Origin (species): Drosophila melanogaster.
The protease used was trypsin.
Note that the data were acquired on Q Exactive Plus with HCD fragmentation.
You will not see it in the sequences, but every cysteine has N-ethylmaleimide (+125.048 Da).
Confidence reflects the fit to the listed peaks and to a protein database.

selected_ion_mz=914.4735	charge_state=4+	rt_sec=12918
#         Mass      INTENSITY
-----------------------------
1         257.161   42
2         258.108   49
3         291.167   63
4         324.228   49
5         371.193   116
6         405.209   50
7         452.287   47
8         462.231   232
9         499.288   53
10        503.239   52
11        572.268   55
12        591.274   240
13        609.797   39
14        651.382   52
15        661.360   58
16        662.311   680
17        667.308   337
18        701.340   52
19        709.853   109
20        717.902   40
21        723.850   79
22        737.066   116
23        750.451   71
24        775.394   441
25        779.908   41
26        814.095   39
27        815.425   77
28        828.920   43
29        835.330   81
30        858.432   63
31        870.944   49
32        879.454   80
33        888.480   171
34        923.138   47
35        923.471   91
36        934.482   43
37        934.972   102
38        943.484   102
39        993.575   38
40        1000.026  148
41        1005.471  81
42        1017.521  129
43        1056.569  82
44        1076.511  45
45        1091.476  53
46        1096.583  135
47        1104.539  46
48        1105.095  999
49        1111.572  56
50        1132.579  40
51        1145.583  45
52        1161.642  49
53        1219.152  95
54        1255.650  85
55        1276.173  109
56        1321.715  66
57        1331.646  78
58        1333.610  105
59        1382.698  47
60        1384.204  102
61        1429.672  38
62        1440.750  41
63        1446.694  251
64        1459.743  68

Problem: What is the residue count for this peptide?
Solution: 33 residues long.

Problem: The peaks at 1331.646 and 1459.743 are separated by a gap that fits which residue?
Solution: Gap: 128.097 | Match: lysine (K) | Residue mass: 128.095

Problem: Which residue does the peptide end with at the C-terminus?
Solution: Lysine [K].

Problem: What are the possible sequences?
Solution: LEQKPFDM[+15.9949]VNDLPILQQAVKDAQELIAEGNSGK (near certain, 99%)

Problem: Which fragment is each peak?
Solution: internal QK = 257.161; internal EQ = 258.108; y3 = 291.167; internal LPI = 324.228; b3 = 371.193; y4 = 405.209; internal PILQ = 452.287; y5 = 462.231; b4 = 499.288; b8^2 = 503.239; y6 = 591.274; b10^2 = 609.797; internal PILQQA = 651.382; y7 = 662.311; b11^2 = 667.308; b12^2 = 723.850; y21^3 = 737.066; y8 = 775.394; y15^2 = 779.908; y16^2 = 815.425; b14^2 = 828.920; b7 = 858.432; y17-NH3^2 = 870.944; y17^2 = 879.454; y9 = 888.480; b24^3 = 923.138; b24^3+i = 923.471; y18-H2O^2 = 934.482; y18-NH3^2 = 934.972; y18^2 = 943.484; y19^2 = 1000.026; b8 = 1005.471; y10 = 1017.521; y20^2 = 1056.569; y21-NH3^2 = 1096.583; b9 = 1104.539; y21^2 = 1105.095; y11 = 1145.583; y22^2 = 1161.642; y23^2 = 1219.152; b22^2 = 1255.650; y24^2 = 1276.173; y13 = 1331.646; b11 = 1333.610; b12-CH4SO = 1382.698; b24^2 = 1384.204; b12-NH3 = 1429.672; b25^2 = 1440.750; b12 = 1446.694; y14 = 1459.743